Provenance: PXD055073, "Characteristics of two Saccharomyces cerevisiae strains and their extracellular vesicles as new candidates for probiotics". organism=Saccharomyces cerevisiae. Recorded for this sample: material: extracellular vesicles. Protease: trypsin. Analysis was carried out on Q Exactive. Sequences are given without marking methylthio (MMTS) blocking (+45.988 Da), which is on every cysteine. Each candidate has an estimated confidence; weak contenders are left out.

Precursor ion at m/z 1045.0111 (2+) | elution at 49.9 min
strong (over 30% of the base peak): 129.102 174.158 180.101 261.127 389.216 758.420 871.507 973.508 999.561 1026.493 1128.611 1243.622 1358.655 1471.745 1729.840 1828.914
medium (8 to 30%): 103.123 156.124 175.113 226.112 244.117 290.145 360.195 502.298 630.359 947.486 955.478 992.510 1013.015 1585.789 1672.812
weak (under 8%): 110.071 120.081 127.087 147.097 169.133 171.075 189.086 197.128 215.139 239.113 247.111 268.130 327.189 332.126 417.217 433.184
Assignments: b_2-64 (197.128) | int M[Oxidation]V (247.111) | b_2 (261.127) | y_2 (290.145) | b_3 (360.195) | y_3 (389.216) | b_4 (417.217) | y_4 (502.298) | y_5 (630.359) | y_6 (758.420) | y_7 (871.507) | y_8 (999.561) | precursor-64^2 (1013.015) | y_9 (1128.611) | y_10 (1243.622) | y_11 (1358.655) | y_12 (1471.745) | y_13 (1585.789) | y_14 (1672.812) | y_15 (1729.840) | y_16 (1828.914)
Peptide call: IM[Oxidation]VGSNLDDEQLQQIVDR 99%
PTMs: oxidation on M2; Chemical formula: C86H145N25O33S; Theoretical neutral mass: 2088.0157 Da; Precursor mass error: -3.9 ppm; Matched intensity: 55%; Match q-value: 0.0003; From protein: Calcineurin subunit B (CNB1, P25296); Measured neutral mass: 2088.008 Da; Order not fixed by the main ion series: I1-M2, D17-R18